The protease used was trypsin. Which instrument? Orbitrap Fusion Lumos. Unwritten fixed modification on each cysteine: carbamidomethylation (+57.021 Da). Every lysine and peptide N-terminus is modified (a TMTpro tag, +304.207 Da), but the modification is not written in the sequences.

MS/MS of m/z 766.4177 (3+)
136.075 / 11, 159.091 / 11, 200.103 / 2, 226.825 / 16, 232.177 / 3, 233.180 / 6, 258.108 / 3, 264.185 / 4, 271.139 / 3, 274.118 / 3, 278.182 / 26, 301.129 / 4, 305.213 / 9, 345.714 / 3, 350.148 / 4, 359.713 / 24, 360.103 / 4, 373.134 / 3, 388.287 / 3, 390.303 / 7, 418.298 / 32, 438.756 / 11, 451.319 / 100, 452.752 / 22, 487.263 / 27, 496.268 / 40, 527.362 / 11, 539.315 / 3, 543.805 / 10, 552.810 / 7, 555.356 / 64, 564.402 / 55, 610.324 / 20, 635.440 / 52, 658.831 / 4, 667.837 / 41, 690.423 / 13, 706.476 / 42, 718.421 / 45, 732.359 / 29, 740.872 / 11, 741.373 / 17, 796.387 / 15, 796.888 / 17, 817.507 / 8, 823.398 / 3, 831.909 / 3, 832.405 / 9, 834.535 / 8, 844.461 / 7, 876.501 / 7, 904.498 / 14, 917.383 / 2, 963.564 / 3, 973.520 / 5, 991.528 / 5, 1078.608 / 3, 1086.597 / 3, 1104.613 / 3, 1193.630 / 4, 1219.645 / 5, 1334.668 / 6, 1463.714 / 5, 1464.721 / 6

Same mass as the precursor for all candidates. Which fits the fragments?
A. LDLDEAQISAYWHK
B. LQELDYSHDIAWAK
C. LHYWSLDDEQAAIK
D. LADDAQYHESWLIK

Best fit: C
Matched b and y ions per candidate: 2 for A, 2 for B, 26 for C and 3 for D.

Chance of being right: 99%
Ions assigned: y1 at 451.32 | y2 at 564.40 | y3 at 635.44 | y4 at 706.48 | y5 at 834.54 | y7 at 1078.61 | y8 at 1193.63 | b1 at 418.30 | b2 at 555.36 | b2^2 at 278.18 | b3 at 718.42 | b3^2 at 359.71 | b4 at 904.50 | b4^2 at 452.75 | b5 at 991.53 | b5^2 at 496.27 | b6 at 1104.61 | b6^2 at 552.81 | b7 at 1219.65 | b7^2 at 610.32 | b8 at 1334.67 | b8^2 at 667.84 | b9 at 1463.71 | b9^2 at 732.36 | b10^2 at 796.39 | b11^2 at 831.91 | y5-NH3 at 817.51 | b5-H2O at 973.52 | b5-H2O^2 at 487.26 | b6-H2O at 1086.60 | b6-H2O^2 at 543.81 | b8-H2O^2 at 658.83 | b11-NH3^2 at 823.40 | a1 at 390.30 | a2 at 527.36 | a3 at 690.42 | a4 at 876.50 | internal QA at 200.10 | internal EQ at 258.11 | internal QAA at 271.14 | internal WS at 274.12 | internal HY at 301.13 | internal YW at 350.15 | internal DDE at 360.10 | internal DEQ at 373.13 | imm Y at 136.08 | imm W at 159.09 | cleaved tag at 305.21 | b10^2 isotope at 796.89 | b9 isotope at 1464.72